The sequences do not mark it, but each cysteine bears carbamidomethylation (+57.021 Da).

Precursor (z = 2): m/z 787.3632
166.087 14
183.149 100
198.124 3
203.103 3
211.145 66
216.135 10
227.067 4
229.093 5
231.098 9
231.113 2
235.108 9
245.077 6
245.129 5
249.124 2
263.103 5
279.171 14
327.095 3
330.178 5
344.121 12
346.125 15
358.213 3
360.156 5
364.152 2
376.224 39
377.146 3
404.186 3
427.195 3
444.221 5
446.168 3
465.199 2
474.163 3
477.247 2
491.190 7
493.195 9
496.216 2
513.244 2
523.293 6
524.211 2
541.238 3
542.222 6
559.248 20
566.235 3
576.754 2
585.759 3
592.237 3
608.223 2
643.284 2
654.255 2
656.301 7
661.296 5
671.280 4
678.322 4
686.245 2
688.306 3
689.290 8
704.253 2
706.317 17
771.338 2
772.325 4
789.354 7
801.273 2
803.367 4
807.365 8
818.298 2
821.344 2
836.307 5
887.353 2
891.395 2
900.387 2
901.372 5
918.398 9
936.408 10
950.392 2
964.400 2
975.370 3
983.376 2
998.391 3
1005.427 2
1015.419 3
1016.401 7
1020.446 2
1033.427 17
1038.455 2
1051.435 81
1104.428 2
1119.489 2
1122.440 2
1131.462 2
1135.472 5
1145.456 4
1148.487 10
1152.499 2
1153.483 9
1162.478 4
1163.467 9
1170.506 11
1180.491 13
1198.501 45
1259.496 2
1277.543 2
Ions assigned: y1 166.087, y2 279.171, y3 376.224, y4 523.293, b2 216.135, b3 330.178, b4 444.221, b5 559.248, b6 706.317, b7 807.365, b7++ 404.186, b8 936.408, b9 1051.435, b10 1198.501, y3-H2O 358.213, b2-H2O 198.124, b4-NH3 427.195, b5-H2O 541.238, b5-NH3 542.222, b6-H2O 688.306, b6-NH3 689.290, b7-H2O 789.354, b8-H2O 918.398, b9-H2O 1033.427, b10-H2O 1180.491, b11-H2O 1277.543, a6 678.322, a10 1170.506, int. PI-CO 183.149, int. TE-CO 203.103, int. PI 211.145, int. ED-H2O 227.067, int. NN 229.093, int. TE 231.098, int. FT-H2O 231.113, int. DF-CO 235.108, int. ED 245.077, int. FP 245.129, int. FT 249.124, int. DF 263.103, int. NND 344.121, int. TED 346.125, int. DFP 360.156, int. DFT 364.152, int. NDF 377.146, int. NNDF 491.190, int. DFTE 493.195
Rank 1: SKNNDFTEDFPIF (confidence 99%)
Mods: none; Elemental formula: C72H100N16O24; Explained intensity: 79%; Cleavages seen: 11 of 12; Species: Caenorhabditis elegans; Observed mass: 1572.712 Da

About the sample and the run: Material from Caenorhabditis elegans was analysed. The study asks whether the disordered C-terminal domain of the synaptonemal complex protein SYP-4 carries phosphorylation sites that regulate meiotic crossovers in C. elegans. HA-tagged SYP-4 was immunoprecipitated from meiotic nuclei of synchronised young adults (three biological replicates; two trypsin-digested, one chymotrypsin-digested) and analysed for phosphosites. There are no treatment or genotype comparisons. The sample: strain: syp-4::ha(ie29); gfp::cosa-1(meIs8); genotype: HA-tagged SYP-4, GFP-tagged COSA-1; material: meiotic nuclei from germline; time: young adult (48 hours after L1); medium: peptone-enriched nematode growth medium with E. coli OP50; treatment: bait: anti-HA antibody (SYP-4::HA); extract: anti-HA immunoprecipitation, in-gel digestion. The proteins underwent chymotrypsin digestion.